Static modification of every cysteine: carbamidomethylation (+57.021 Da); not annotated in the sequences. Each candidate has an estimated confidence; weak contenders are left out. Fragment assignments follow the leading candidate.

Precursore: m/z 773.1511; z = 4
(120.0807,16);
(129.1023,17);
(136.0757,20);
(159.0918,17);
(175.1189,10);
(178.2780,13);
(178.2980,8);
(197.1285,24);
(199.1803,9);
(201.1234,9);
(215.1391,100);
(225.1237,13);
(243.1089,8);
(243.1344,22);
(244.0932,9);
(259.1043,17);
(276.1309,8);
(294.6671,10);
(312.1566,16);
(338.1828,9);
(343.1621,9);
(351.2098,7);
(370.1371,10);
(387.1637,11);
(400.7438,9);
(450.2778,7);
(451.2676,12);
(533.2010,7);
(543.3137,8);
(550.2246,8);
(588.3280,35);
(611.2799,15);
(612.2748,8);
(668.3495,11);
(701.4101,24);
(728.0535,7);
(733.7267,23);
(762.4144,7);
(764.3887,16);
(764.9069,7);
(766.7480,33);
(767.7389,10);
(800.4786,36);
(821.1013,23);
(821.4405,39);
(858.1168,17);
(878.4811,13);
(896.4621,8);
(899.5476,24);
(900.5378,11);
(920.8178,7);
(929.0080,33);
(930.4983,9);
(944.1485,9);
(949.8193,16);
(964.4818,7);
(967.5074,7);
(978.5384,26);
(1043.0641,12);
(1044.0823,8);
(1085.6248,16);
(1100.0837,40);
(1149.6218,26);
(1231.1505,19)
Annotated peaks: y1 +R 175.12 | y2 +Y 338.18 | y3 +L 451.27 | y4 +H 588.33 | y4(2+) 294.67 | y5 +I 701.41 | y5(2+) 351.21 | y6 +V 800.48 | y6(2+) 400.74 | y7 +V 899.55 | y7(2+) 450.28 | y8 +W 1085.62 | y8(2+) 543.31 | y14(2+) 878.48 | y15(2+) +T 929.01 | y16(2+) +V 978.54 | y17(2+) +E 1043.06 | y18(2+) +N 1100.08 | y18(3+) 733.73 | y19(2+) +V 1149.62 | y19(3+) 766.75 | y20(2+) +Y 1231.15 | y20(3+) 821.10 | y23(3+) +GNQ 920.82 | y24(3+) +S 949.82 | b2 +EI 243.13 | b2-H2O 225.12 | b3-H2O 312.16 | b6-H2O 611.28 | a2 215.14 | int IS 201.12 | int NQ 243.11 | int NE 244.09 | int SGN 259.10 | int VNE 343.16 | int SGNQ 387.16 | imm(Y) 136.08 | imm(W) 159.09 | y20(3+)+i 821.44
Suggested sequence: EISGNQYVNEVTNAEKDLWVVIHLYR
Posterior probability: 99%
Alternatives: -
Matched intensity: 75%; From protein: Phosducin-like protein 2 (Pdcl2, Q78Y63); Position in protein: 94-119; Protein's organism: Mus musculus; Order not shown by the fragments: E1-I2, G4-Q6, N13-L18

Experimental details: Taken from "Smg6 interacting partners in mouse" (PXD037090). Sample species: Mus musculus. Sample conditions: material: chromatoid body from testis; genotype: control (Smg6 floxed, Ngn3-Cre negative); extract: DDX4 immunoprecipitation (chromatoid body isolation). enzyme=trypsin. Instrument and fragmentation method: LTQ Orbitrap Elite, HCD.